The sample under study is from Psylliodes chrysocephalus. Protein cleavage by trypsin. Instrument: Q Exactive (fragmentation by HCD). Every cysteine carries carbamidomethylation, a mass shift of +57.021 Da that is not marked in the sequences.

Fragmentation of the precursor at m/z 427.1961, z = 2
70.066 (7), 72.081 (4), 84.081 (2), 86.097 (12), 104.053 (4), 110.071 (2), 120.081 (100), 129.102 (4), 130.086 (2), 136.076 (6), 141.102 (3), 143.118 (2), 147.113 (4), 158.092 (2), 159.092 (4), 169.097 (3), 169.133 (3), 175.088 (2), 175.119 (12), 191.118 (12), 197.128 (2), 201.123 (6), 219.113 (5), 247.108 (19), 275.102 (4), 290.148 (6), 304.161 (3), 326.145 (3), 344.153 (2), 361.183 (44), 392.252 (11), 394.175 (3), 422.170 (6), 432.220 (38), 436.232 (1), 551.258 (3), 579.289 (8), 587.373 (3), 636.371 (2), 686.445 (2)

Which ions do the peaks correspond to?
120.081 imm F, 136.076 imm Y, 158.092 y1-NH3+, 175.119 y1+, 191.118 FA-CO internal, 219.113 FA internal, 247.108 a2+, 275.102 b2+, 290.148 y5++, 304.161 y2+, 344.153 y3-NH3+, 361.183 y3+, 394.175 a3+, 422.170 b3+, 432.220 y4+, 579.289 y5+

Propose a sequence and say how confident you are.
{"(-17.03)-QYFAGER": "secure"}

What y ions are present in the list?
y1, y2, y3, y4 and y5.

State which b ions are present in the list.
b2 and b3.